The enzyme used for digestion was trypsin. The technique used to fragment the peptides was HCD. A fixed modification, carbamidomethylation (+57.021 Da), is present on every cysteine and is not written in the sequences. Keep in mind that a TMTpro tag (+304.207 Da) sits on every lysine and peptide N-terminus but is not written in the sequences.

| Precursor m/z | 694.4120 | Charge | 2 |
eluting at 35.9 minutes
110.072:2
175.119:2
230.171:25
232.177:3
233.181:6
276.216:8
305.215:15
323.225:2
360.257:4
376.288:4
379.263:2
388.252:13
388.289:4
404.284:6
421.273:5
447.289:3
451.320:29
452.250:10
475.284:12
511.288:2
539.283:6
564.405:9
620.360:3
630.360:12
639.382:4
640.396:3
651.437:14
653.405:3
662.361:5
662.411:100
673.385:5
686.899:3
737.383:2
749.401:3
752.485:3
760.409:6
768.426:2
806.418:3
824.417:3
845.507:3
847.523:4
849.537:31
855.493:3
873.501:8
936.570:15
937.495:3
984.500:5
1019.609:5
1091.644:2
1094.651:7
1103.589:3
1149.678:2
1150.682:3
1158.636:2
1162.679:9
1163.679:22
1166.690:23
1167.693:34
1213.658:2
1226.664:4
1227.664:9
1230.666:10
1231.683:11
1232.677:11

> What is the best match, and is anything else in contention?
1. M(+15.99)SPTSLK 99%

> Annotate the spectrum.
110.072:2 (n/a)
175.119:2 (n/a)
230.171:25 (n/a)
232.177:3 (n/a)
233.181:6 (n/a)
276.216:8 (n/a)
305.215:15 (cleaved tag)
323.225:2 (n/a)
360.257:4 (n/a)
376.288:4 (n/a)
379.263:2 (n/a)
388.252:13 (n/a)
388.289:4 (n/a)
404.284:6 (n/a)
421.273:5 (n/a)
447.289:3 (n/a)
451.320:29 (y1)
452.250:10 (b1)
475.284:12 (b2-CH4SO)
511.288:2 (a2)
539.283:6 (b2)
564.405:9 (y2)
620.360:3 (n/a)
630.360:12 (n/a)
639.382:4 (n/a)
640.396:3 (n/a)
651.437:14 (y3)
653.405:3 (n/a)
662.361:5 (n/a)
662.411:100 (prec-CH4SO 2+)
673.385:5 (b4-CH4SO)
686.899:3 (n/a)
737.383:2 (b4)
749.401:3 (n/a)
752.485:3 (y4)
760.409:6 (n/a)
768.426:2 (n/a)
806.418:3 (n/a)
824.417:3 (b5)
845.507:3 (n/a)
847.523:4 (n/a)
849.537:31 (y5)
855.493:3 (n/a)
873.501:8 (b6-CH4SO)
936.570:15 (y6)
937.495:3 (b6)
984.500:5 (n/a)
1019.609:5 (n/a)
1091.644:2 (n/a)
1094.651:7 (n/a)
1103.589:3 (n/a)
1149.678:2 (n/a)
1150.682:3 (n/a)
1158.636:2 (n/a)
1162.679:9 (n/a)
1163.679:22 (n/a)
1166.690:23 (n/a)
1167.693:34 (n/a)
1213.658:2 (n/a)
1226.664:4 (n/a)
1227.664:9 (n/a)
1230.666:10 (n/a)
1231.683:11 (n/a)
1232.677:11 (n/a)

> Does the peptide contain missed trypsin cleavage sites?
No.

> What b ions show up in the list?
b1, b2, b4, b5 and b6.